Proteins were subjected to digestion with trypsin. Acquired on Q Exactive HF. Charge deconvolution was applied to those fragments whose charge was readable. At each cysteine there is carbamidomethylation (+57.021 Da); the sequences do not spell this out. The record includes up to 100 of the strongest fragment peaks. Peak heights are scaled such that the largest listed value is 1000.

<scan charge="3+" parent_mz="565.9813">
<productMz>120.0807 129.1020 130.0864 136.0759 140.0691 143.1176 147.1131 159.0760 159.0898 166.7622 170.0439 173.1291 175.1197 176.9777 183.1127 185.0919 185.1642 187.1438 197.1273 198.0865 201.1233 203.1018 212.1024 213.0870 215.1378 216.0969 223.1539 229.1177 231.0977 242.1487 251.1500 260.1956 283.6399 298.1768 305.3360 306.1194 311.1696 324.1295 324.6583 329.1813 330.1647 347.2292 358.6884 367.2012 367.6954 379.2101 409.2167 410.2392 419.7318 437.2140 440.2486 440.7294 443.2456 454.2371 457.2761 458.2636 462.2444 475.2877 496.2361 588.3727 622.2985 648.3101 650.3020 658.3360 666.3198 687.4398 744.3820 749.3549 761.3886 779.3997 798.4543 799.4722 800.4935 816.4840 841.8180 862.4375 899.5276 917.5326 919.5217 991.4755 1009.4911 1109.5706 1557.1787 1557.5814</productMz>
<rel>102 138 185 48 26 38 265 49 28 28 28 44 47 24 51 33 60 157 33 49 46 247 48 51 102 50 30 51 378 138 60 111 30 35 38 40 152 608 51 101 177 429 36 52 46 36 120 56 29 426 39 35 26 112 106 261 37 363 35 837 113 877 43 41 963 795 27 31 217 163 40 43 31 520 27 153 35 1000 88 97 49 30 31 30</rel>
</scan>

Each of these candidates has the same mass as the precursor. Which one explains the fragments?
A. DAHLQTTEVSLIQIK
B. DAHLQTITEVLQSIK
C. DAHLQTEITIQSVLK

It's B: DAHLQTITEVLQSIK. Matched b and y ions: 5 for A, 14 for B and 7 for C.

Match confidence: almost certain, 99%
Fragment annotation:
147.11  y1+
260.20  y2+
347.23  y3+
475.29  y4+
588.37  y5+
687.44  y6+
816.48  y7+
917.53  y8+
324.13  b3+
437.21  b4+
666.32  b6+
779.40  b7+
440.73  b8++
1009.49  b9+
129.10  y1-H2O+
130.09  y1-NH3+
457.28  y4-H2O+
458.26  y4-NH3+
899.53  y8-H2O+
306.12  b3-H2O+
648.31  b6-H2O+
324.66  b6-H2O++
761.39  b7-H2O+
862.44  b8-H2O+
991.48  b9-H2O+
159.08  a2+
409.22  a4+
173.13  int SI-CO
183.11  int SI-H2O
187.14  int TI-CO
197.13  int TI-H2O
198.09  int QS-H2O
201.12  int SI
203.10  int TE-CO
213.09  int TE-H2O
215.14  int TI
216.10  int QS
223.15  int HL-CO
229.12  int EV
231.10  int TE
242.15  int LQ
251.15  int HL
311.17  int LQS-H2O
329.18  int LQS
330.16  int TEV
379.21  int HLQ